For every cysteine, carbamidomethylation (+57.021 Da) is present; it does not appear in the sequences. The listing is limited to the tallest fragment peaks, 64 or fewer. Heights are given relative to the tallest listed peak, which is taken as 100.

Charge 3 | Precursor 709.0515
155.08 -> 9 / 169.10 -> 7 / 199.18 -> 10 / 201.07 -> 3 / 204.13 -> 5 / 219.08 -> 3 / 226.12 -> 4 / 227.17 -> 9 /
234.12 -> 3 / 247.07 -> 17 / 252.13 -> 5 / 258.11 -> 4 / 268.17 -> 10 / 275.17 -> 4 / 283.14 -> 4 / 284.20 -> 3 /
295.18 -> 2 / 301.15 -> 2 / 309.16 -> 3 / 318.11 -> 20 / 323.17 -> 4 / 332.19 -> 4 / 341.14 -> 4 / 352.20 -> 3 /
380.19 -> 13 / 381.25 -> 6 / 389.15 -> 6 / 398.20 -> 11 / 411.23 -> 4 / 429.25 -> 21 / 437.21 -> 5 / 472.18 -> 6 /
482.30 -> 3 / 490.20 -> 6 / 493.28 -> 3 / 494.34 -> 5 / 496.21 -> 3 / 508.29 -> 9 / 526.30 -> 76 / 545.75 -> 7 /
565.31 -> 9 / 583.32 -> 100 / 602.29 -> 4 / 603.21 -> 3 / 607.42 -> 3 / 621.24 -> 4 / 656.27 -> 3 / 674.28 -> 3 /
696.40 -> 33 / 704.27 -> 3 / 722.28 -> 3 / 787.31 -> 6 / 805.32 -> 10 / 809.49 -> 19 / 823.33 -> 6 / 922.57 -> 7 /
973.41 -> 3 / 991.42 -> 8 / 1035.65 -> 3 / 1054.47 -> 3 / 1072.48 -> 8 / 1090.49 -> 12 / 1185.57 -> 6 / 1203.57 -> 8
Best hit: MDAATMTTPAVLILLGPPGAGK
Estimated confidence: very strong, 99%
Other contenders: none found
Mods: none; Calculated monoisotopic mass: 2124.1323 Da; Mass error: +0.2 ppm; Matched intensity: 84%; Bonds covered: 18 of 21; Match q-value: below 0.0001; From protein: Adenylate kinase (adk-2, Q5LSF6); Position in protein: 1-22; Species: Ruegeria pomeroyi; Measured neutral mass: 2124.133 Da
Fragment annotation: 583.32 is y7, 526.30 is y6, 696.40 is y8, 429.25 is y5, 318.11 is b3, 809.49 is y9, 247.07 is b2, 380.19 is internal-PPGAG, 1090.49 is b11, 199.18 is internal-LI-28, 805.32 is b8-18, 268.17 is internal-PAV, 227.17 is internal-LI, 155.08 is internal-GP, 991.42 is b10, 1072.48 is b11-18, 1203.57 is b12, 922.57 is y10, 169.10 is internal-PA, 472.18 is b5-18, 381.25 is internal-PAVL, 823.33 is b8, 389.15 is b4, 490.20 is b5, 1185.57 is b12-18, 204.13 is y2, 252.13 is internal-GPP, 494.34 is internal-PAVLI, 332.19 is y4, 275.17 is y3, 258.11 is internal-DAA, 226.12 is internal-PGA, 283.14 is internal-PGAG, 621.24 is b6, 323.17 is internal-PPGA, 973.41 is b10-18, 1035.65 is y11, 219.08 is a2, 722.28 is b7, 309.16 is internal-GPPG, 704.27 is b7-18, 284.20 is internal-AVL

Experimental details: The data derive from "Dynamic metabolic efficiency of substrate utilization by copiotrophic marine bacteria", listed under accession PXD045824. Species listed for the study: Alteromonas macleodii and Ruegeria pomeroyi DSS-3. Two copiotrophic marine bacteria, Ruegeria pomeroyi DSS-3 and Alteromonas macleodii MIT1002, were grown in batch culture on glucose, acetate, or both at equal carbon equivalents. Growth, uptake, respiration and gene and protein expression were followed through the growth cycle to understand determinants of bacterial growth and carbon use efficiency. Proteomes of biological triplicates were measured by label-free LC-MS/MS. Sample details: strain: DSS-3; material: cells; medium: acetate. Digestion: trypsin. The experiment used Orbitrap Fusion as its mass spectrometer.